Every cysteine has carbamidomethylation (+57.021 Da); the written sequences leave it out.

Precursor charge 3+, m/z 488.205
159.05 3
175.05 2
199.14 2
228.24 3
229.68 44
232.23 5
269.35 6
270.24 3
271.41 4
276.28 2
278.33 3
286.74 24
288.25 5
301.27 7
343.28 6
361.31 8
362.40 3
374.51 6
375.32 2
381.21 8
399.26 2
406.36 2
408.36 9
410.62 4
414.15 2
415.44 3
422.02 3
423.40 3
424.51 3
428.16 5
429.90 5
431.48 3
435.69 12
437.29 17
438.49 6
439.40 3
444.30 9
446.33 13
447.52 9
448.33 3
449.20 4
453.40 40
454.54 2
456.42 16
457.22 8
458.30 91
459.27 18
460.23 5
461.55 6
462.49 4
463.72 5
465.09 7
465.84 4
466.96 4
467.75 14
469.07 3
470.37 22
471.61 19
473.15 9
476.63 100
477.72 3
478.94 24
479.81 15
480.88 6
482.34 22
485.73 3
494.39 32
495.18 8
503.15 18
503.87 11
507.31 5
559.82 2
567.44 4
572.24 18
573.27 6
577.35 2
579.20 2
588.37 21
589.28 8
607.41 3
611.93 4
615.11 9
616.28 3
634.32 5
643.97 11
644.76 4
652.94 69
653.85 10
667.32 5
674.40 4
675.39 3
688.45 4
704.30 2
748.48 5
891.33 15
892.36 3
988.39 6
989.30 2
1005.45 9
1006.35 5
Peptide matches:
1. GTEYHDGMNPEGR - very strong
Modified residues: none; Formula: C59H87N19O23S; Monoisotopic mass: 1461.5943 Da; Backbone bonds with an ion: 6 of 12; Order taken from the database: G1-T2, Y4-M8, G12-R13
Matched peaks:
- y4+, 458.30
- y11++, 652.94
- y4++, 229.68
- b9-H2O++, 494.39
- y5++, 286.74
- precursor-H2O+++, 482.34
- b5+ or y10++, 588.37
- b9++, 503.15
- y4+ isotope, 459.27
- y5+, 572.24
- b8-H2O++, 437.29
- b8+, 891.33
- b8++, 446.33
- y11+++, 435.69
- y11-H2O++, 643.97
- b9+, 1005.45
- y3+, 361.31
- y5+ isotope, 573.27
- b3+, 288.25
- y2+, 232.23
- b9+ isotope, 1006.35
- b2+, 159.05
- b8+ isotope, 892.36
- y3+ isotope, 362.40

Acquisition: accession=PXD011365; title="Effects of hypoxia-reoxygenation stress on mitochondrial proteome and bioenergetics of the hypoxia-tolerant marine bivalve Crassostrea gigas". Derived from Magallana gigas. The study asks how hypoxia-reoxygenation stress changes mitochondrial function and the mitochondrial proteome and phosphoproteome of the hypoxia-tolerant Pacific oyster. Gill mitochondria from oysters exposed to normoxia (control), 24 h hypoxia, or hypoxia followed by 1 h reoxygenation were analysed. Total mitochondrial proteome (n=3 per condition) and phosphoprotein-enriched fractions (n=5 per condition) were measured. Sample conditions: material: gill mitochondria; extract: phosphoprotein-enriched mitochondrial proteins. Digestion: trypsin. Fragmented by CID. Expect fragment mass errors of up to 0.5 m/z.